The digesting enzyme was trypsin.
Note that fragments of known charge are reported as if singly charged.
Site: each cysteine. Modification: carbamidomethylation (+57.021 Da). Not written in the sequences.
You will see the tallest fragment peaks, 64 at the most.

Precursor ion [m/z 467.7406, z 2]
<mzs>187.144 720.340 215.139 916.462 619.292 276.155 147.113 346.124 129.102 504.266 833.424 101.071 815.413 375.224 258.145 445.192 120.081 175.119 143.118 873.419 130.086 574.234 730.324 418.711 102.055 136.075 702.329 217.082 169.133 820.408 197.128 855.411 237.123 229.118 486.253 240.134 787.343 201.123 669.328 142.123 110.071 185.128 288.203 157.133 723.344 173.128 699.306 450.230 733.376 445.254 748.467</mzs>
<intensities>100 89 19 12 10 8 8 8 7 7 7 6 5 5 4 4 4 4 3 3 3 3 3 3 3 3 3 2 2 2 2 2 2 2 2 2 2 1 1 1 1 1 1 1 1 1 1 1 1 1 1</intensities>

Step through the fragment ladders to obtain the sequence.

The precursor's neutral mass is 933.467 Da, given m/z 467.7406 and charge 2+.

Starting from water plus a proton (19.018), the y series reads from the C-terminus:
y1 147.113: +128.095 = K
y2 276.155: +129.042 = E
y3 375.224: +99.069 = V
y4 504.266: +129.042 = E
y5 619.292: +115.026 = D
y6 720.340: +101.048 = T
y7 833.424: +113.084 = L/I
Delta mass, final y ion to intact peptide (MH+): 101.05 = T

Answer: the peptide is TLTDEVEK, with calculated mass 933.465 Da. The ladders do not distinguish L from I.

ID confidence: 99%
What each peak is: 102.055 = imm. E, 129.102 = y1-H2O, 130.086 = y1-NH3, 147.113 = y1, 187.144 = a2, 197.128 = b2-H2O, 201.123 = internal EV-CO, 215.139 = b2, 217.082 = internal TD, 229.118 = internal EV, 258.145 = y2-H2O, 276.155 = y2, 346.124 = internal TDE, 375.224 = y3, 445.192 = internal TDEV, 486.253 = y4-H2O, 504.266 = y4, 619.292 = y5, 702.329 = y6-H2O, 720.340 = y6, 815.413 = y7-H2O, 833.424 = y7